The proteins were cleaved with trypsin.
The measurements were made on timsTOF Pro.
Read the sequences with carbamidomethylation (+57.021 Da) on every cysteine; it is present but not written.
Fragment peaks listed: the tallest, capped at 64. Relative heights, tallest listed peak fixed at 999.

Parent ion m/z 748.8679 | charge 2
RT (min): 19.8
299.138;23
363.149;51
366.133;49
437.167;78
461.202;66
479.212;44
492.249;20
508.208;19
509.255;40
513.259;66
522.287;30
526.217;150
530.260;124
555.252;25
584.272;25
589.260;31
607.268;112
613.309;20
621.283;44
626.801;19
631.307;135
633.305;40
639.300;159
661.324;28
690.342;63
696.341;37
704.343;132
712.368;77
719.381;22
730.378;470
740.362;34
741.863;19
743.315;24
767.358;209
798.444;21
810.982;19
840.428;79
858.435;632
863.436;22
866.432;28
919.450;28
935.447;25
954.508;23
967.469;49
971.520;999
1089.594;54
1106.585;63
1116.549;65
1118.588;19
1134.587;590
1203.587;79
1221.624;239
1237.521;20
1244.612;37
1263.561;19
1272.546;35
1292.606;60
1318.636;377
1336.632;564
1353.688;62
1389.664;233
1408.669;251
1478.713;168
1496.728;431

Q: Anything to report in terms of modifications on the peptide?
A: No, nothing to report.

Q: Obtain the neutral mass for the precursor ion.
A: 1495.721 Da [(m/z − 1.00728) × 2].

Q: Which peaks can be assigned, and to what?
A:
- y4, 363.15
- y5, 526.22
- y6, 639.30
- y7, 767.36
- y8, 866.43
- y9, 967.47
- b6, 530.26
- b7, 631.31
- b8, 730.38
- b9, 858.44
- b10, 971.52
- b11, 1134.59
- b12, 1221.62
- b13, 1336.63
- b14++, 704.34
- y5-H2O, 508.21
- y6-H2O, 621.28
- b8-H2O, 712.37
- b9-H2O, 840.43
- b10-NH3, 954.51
- b12-H2O, 1203.59
- b13-H2O, 1318.64
- b14-H2O, 1389.66
- a11, 1106.59
- prec-NH3++, 740.36
- prec, 1496.73
- int YSD, 366.13
- int YSDA, 437.17
- int LYSD, 479.21
- int QLYS, 492.25

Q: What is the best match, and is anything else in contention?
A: KADGSATVQLYSDAA, probability 0.99